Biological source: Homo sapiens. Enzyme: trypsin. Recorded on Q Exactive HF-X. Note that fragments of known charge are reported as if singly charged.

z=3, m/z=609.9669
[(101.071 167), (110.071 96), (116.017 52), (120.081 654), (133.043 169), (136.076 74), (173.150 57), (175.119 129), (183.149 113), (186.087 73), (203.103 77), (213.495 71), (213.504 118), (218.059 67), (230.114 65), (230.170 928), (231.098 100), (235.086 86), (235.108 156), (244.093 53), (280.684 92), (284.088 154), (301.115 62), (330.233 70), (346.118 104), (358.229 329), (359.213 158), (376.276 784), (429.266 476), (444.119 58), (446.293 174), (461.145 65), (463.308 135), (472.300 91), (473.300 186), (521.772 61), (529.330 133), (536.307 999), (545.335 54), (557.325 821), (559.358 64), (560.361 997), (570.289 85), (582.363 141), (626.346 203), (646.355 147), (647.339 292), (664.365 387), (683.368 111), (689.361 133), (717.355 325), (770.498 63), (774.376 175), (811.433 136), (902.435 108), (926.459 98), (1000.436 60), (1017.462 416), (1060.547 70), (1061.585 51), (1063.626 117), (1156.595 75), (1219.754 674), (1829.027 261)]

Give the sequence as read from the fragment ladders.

Since the precursor at m/z 609.9669 has charge 3+, its neutral mass is 1826.879 Da.

Starting from water plus a proton (19.018), the y series reads from the C-terminus:
y1 376.276: +357.258 = K(+229.16)
y2 536.307: +160.031 = C(+57.02)
y3 664.365: +128.058 = Q
y4 811.433: +147.068 = F
y5 926.459: +115.026 = D
What remains between the final y ion and the whole peptide (MH+)? 901.43 = an open gap

Start at 1.007 (a proton) and follow the b series from the N-terminus:
b1 358.229: +357.222 = Q with the terminal +229.16
b2 429.266: +71.037 = A
b3 557.325: +128.059 = Q
b4 717.355: +160.030 = C(+57.02)
b5 774.376: +57.021 = G
b6 902.435: +128.059 = Q
b7 1017.462: +115.027 = D

The assignment is (tmt)-QAQC(cam)GQDFQC(cam)K(tmt), and calculation gives its mass as 1826.881 Da.

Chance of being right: 0.99
Explained peaks: 101.07 [immonium Q], 120.08 [immonium F], 133.04 [immonium C(cam)], 186.09 [internal-GQ], 218.06 [internal-C(cam)G], 230.17 [tag ion], 244.09 [internal-QD], 301.12 [internal-GQD], 330.23 [a1], 346.12 [internal-QC(cam)G], 358.23 [b1], 376.28 [y1], 429.27 [b2], 461.15 [internal-C(cam)GQD], 529.33 [a3], 536.31 [y2], 557.33 [b3], 646.36 [y3-H2O], 647.34 [y3-NH3], 664.37 [y3], 689.36 [a4], 717.36 [b4], 774.38 [b5], 811.43 [y4], 902.44 [b6], 926.46 [y5], 1000.44 [b7-NH3], 1017.46 [b7]